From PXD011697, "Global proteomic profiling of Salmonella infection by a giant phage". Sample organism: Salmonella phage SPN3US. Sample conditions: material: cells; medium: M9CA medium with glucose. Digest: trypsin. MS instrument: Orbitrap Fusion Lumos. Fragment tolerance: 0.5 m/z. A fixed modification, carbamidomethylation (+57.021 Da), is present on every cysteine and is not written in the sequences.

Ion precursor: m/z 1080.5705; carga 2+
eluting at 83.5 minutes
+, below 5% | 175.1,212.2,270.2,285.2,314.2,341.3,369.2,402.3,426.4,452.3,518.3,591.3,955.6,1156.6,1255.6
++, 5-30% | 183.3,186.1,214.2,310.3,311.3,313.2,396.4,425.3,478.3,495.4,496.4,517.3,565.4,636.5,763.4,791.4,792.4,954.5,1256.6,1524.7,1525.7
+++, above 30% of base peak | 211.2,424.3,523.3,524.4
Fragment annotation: 175.1: y1, 402.3: y3, 565.4: y4, 791.4: y6, 954.5: y7, 1156.6: y9, 1255.6: y10, 1524.7: y13, 763.4: y13(2+), 211.2: b2, 310.3: b3, 424.3: b4, 523.3: b5, 636.5: b6, 285.2: y2-H2O, 183.3: a2, 396.4: a4, 495.4: a5, 425.3: b4 isotope, 524.4: b5 isotope
Possible peptides: {"(+26)-LAVNVIPGDVTTYPEYVQR": "90%"}
PTMs: an acetaldehyde adduct on the N-terminus; Monoisotopic mass: 2159.1263 Da; Explained intensity: 76%